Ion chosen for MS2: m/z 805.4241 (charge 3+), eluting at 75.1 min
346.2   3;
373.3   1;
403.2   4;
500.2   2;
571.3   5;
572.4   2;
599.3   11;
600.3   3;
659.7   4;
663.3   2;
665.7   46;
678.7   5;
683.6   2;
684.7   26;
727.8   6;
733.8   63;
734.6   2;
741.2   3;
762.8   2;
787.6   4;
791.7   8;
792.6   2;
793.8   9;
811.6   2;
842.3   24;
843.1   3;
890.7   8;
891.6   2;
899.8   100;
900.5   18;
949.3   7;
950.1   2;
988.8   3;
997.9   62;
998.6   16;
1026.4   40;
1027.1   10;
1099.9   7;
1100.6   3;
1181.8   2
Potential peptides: {"ESFGPVDTTDAISLAVTHALTIR": "99%"}
Mods: none; Molecular formula: C106H172N28O36; Cleavages seen: 9 of 22; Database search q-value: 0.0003; Residues whose order the peaks leave open: E1-S2, D10-I12, S13-R23
Fragment matches: 899.8 is y17²⁺, 733.8 is y21³⁺, 997.9 is y19²⁺, 665.7 is y19³⁺, 1026.4 is y20²⁺, 684.7 is y20³⁺, 842.3 is y16²⁺, 599.3 is b6-H2O, 793.8 is b16-H2O²⁺ or b16-NH3²⁺, 791.7 is y15²⁺, 1099.9 is y21²⁺, 949.3 is y18²⁺, 403.2 is b4-H2O, 600.3 is b6-H2O+i, 741.2 is y14²⁺, 346.2 is b3-H2O, 1181.8 is y11

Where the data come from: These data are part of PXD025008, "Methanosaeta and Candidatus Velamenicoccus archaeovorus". Sample details: run type: fraction series; organism: Methanosaeta and Candidatus Velamenicoccus archaeovorus (enrichment culture); material: cells; medium: methanogenic medium with limonene as carbon source; fraction: gel slice 10. Protein digestion was performed with trypsin. Acquisition details: instrument LTQ Orbitrap Velos, fragmentation CID. Fragment tolerance: 0.5 m/z.